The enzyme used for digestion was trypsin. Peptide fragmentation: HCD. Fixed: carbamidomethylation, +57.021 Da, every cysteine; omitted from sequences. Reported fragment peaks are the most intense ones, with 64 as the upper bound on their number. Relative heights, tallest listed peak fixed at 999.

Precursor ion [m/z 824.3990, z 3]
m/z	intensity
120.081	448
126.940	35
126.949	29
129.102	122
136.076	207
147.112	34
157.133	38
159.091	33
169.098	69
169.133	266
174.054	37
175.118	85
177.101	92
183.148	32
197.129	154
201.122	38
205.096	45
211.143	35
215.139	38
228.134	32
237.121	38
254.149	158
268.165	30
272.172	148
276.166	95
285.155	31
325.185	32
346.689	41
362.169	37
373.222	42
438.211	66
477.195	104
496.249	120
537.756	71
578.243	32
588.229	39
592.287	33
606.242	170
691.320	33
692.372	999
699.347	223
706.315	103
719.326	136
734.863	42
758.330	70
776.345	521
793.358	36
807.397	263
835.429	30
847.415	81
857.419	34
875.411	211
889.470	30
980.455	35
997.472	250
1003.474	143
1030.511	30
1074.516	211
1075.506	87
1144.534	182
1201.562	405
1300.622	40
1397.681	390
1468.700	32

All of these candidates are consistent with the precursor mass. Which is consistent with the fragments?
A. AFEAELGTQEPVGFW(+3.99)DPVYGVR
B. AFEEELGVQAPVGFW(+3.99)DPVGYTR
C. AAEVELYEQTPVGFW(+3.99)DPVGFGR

B (AFEEELGVQAPVGFW(+3.99)DPVGYTR). Matched b and y ions stand at 1 for A, 21 for B and 1 for C.

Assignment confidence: strong, 90%
Peak annotations:
  120.081 immonium F
  136.076 immonium Y
  159.091 immonium W
  169.098 int AP
  169.133 int PV-CO
  175.118 y(1)
  177.101 int GF-CO
  197.129 int PV
  205.096 int GF
  228.134 int VQ
  254.149 int PVG
  268.165 int APV
  276.166 y(2)
  285.155 int GVQ
  325.185 int APVG
  346.689 y(6)++
  477.195 b(4)
  496.249 y(4)
  578.243 a(5)
  588.229 b(5)-H2O
  592.287 y(10)-H2O++
  606.242 b(5)
  692.372 y(6)
  699.347 y(12)++
  706.315 int PVGFW(+3.99)D
  719.326 b(6)
  734.863 y(13)++
  758.330 b(7)-H2O
  776.345 b(7)
  807.397 y(7)
  847.415 a(8)
  875.411 b(8)
  980.455 y(8)-NH3
  997.472 y(8)
  1003.474 b(9)
  1074.516 b(10)
  1144.534 y(9)
  1201.562 y(10)
  1300.622 y(11)
  1397.681 y(12)
  1468.700 y(13)